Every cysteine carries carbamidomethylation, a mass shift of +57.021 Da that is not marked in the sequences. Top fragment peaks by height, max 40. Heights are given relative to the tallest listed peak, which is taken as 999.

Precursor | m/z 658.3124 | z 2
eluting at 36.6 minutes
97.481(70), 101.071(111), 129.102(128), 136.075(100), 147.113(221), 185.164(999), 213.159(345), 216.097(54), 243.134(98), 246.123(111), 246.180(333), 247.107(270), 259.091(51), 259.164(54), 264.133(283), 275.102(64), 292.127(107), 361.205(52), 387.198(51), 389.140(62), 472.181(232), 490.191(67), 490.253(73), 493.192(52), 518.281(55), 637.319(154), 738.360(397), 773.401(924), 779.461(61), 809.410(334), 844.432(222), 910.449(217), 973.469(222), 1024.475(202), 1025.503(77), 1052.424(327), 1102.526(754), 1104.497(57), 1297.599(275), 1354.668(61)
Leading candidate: QYNTATFEDVK
ID confidence: 99%
Molecular formula: C58H86N14O21
Calculated monoisotopic mass: 1314.6092 Da
Explained intensity: 39%
Precursor neutral mass: 1314.610 Da
Annotated peaks:
97.481(70) "none", 101.071(111) "a1", 129.102(128) "y1-H2O", 136.075(100) "Y immonium", 147.113(221) "y1", 185.164(999) "none", 213.159(345) "none", 216.097(54) "none", 243.134(98) "none", 246.123(111) "none", 246.180(333) "y2", 247.107(270) "none", 259.091(51) "none", 259.164(54) "none", 264.133(283) "a2", 275.102(64) "b2-NH3", 292.127(107) "b2", 361.205(52) "y3", 387.198(51) "none", 389.140(62) "b3-NH3", 472.181(232) "none", 490.191(67) "b4-NH3", 490.253(73) "y4", 493.192(52) "int. TFED", 518.281(55) "none", 637.319(154) "y5", 738.360(397) "y6", 773.401(924) "none", 779.461(61) "none", 809.410(334) "y7", 844.432(222) "none", 910.449(217) "y8", 973.469(222) "none", 1024.475(202) "y9", 1025.503(77) "none", 1052.424(327) "b9-H2O", 1102.526(754) "none", 1104.497(57) "none", 1297.599(275) "none", 1354.668(61) "none"
Looks chimeric with: VIEEAPSALEEK (2+), giving b2 213.159, y4 518.281, y7 773.401, y8 844.432, y10 1102.526

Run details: The sample under study is from Paramecium tetraurelia. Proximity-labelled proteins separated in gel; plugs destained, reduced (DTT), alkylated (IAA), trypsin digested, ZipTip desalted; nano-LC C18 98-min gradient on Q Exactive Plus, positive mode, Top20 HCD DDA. Peptides were generated by digestion with trypsin.